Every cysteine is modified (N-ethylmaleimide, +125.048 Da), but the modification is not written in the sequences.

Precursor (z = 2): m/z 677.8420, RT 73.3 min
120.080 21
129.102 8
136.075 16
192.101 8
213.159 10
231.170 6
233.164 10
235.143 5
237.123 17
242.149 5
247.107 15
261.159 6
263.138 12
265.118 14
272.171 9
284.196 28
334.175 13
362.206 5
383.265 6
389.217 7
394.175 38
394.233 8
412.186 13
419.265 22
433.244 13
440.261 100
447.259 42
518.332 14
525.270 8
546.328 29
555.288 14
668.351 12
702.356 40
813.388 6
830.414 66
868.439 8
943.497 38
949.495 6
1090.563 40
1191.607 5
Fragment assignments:
- immonium F, 120.080
- immonium Y, 136.075
- int. FL-CO, 233.164
- a2, 237.123
- int. LQ, 242.149
- b2-H2O, 247.107
- int. FL, 261.159
- b2, 265.118
- y2, 272.171
- int. TFL, 362.206
- int. FLQ, 389.217
- b3-H2O, 394.175
- b3, 412.186
- y4, 440.261
- b4, 525.270
- y5, 555.288
- y6, 702.356
- y7-NH3, 813.388
- y7, 830.414
- y8, 943.497
- y9, 1090.563
- y10, 1191.607
Putative peptide: YTFLQFDPAPR - 0.99
Modifications: none; Molecular formula: C65H91N15O17; Precursor error: -1.7 ppm; Precursor neutral mass: 1353.669 Da

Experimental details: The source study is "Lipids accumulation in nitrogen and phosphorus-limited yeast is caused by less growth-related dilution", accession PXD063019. Species in the dataset: Yarrowia lipolytica and Rhodotorula toruloides. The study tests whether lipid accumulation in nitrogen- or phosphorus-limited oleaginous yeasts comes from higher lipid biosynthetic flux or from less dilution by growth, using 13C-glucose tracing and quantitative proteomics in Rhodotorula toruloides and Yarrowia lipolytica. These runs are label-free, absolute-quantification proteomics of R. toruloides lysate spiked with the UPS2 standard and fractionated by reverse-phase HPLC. Conditions of this sample: strain: IFO0880; material: cells; method: label-free data-dependent acquisition, Orbitrap Fusion Lumos. Proteolysis was carried out with trypsin. Precursors were fragmented using HCD.